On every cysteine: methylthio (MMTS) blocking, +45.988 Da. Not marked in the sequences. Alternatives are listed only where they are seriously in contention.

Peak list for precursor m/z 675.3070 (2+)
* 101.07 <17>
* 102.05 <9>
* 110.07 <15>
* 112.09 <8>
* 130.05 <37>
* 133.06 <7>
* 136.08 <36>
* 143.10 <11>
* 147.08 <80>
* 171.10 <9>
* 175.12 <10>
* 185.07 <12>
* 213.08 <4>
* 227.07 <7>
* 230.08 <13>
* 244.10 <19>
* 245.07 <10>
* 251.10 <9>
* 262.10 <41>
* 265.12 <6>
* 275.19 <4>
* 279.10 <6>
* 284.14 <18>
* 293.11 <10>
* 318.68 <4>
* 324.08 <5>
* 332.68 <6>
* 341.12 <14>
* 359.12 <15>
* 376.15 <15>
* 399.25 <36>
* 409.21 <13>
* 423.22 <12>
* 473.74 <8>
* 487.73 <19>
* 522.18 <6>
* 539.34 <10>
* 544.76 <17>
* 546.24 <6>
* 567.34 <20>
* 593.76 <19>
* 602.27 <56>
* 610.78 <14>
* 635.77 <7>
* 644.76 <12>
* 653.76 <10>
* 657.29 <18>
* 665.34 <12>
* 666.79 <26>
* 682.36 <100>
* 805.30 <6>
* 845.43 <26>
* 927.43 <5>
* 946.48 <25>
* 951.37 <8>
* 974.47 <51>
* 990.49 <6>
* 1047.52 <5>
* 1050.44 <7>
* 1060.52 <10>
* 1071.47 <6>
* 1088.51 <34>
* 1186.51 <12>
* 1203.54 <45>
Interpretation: RKNPADYENDQ [very high, 99%]
Mods: none | Formula: C55H84N18O22 | Mass error: -1.0 ppm | Neutral mass: 1348.599 Da | Order not shown by the fragments: R1-N3, P4-A5
Fragment annotation: {"Q immonium": 101.07, "R-NH3 immonium": 112.09, "Y immonium": 136.08, "int(ND)": 230.08, "int(DY-CO)": 251.10, "y2": 262.10, "int(YE-CO)": 265.12, "int(DY)": 279.10, "int(YE)": 293.11, "b6-H2O^2": 332.68, "y3-NH3": 359.12, "y3": 376.15, "b3": 399.25, "b7^2": 423.22, "b8^2": 487.73, "int(DYEN)": 522.18, "a5": 539.34, "b9^2": 544.76, "b5": 567.34, "b10-NH3^2": 593.76, "b10^2": 602.27, "b6-NH3": 665.34, "precursor-NH3^2": 666.79, "b6": 682.36, "b7": 845.43, "a8": 946.48, "y8": 951.37, "b8": 974.47, "a9": 1060.52, "b9": 1088.51, "b10-NH3": 1186.51, "b10": 1203.54}

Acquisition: This sample is of Gallus gallus origin. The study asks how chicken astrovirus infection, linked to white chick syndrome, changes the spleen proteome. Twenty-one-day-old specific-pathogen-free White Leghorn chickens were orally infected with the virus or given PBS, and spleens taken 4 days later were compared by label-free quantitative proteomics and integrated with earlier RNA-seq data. The digest was prepared with trypsin. Instrument for these spectra: Q Exactive.